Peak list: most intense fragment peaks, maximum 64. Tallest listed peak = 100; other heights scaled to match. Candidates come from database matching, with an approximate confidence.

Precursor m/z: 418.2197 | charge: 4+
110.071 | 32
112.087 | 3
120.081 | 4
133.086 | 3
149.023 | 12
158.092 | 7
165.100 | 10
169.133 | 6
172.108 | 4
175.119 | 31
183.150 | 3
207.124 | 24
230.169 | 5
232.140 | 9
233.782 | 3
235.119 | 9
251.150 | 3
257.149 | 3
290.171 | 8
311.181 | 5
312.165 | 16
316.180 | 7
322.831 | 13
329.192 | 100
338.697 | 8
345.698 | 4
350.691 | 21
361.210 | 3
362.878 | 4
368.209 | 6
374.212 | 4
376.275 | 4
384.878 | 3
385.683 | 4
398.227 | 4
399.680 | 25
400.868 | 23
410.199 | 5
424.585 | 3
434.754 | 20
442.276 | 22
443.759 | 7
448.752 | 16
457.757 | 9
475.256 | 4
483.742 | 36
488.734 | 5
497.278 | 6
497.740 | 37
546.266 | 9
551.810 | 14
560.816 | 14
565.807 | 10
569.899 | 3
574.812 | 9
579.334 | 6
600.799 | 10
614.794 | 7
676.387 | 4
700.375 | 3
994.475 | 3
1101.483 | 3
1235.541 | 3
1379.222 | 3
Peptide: (tmt)-MNRS(ph)PVPHLPGR, 99%
Chemical formula: C66[13C]4H118N22[15N]O20PS | Precursor mass error: +0.6 ppm | Intensity explained: 66% | Bonds covered: 10 of 11 | From protein: Eukaryotic translation initiation factor 4E transporter isoform X1 (eif4enif1, A0AC58JRD3) | Observed mass: 1668.850 Da
Assignments:
- 110.07: immonium H
- 112.09: immonium R-17
- 158.09: y1-17
- 165.10: y3^2
- 175.12: y1
- 207.12: internal PH-28
- 230.17: intact tag
- 232.14: y2
- 235.12: internal PH
- 251.15: internal HL
- 290.17: y5^2
- 311.18: y3-18
- 312.17: y3-17
- 316.18: b3^2
- 329.19: y3
- 338.70: y6^2
- 350.69: b4-98^2
- 361.21: b1
- 399.68: b4^2
- 410.20: b8^3
- 442.28: y4
- 448.75: b6-98^2
- 475.26: b2
- 488.73: b6-18^2
- 497.28: b7-98^2
- 497.74: b6^2
- 546.27: b7^2
- 565.81: b8-98^2
- 579.33: y5
- 614.79: b8^2
- 676.39: y6
- 700.38: b4-98
- 994.48: b6

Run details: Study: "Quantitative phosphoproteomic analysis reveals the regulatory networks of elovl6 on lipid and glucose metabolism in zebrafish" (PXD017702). The sample originates from Danio rerio. The study asks how loss of the fatty acid elongase elovl6 rewires lipid and glucose metabolism in zebrafish liver. Livers of wild-type and elovl6 knockout fish (three fish pooled per sample, three samples per genotype) were analysed by transcriptomics, TMT proteomics and TMT phosphoproteomics. These runs are high-pH fractions of one TMT-labelled, phosphopeptide-enriched pool holding both genotypes. Sample details: material: liver; extract: IMAC phosphopeptide enrichment; tmt mix: wild type and elovl6 knockout livers. The digesting enzyme was trypsin. MS instrument: Q Exactive Plus | fragmentation: HCD.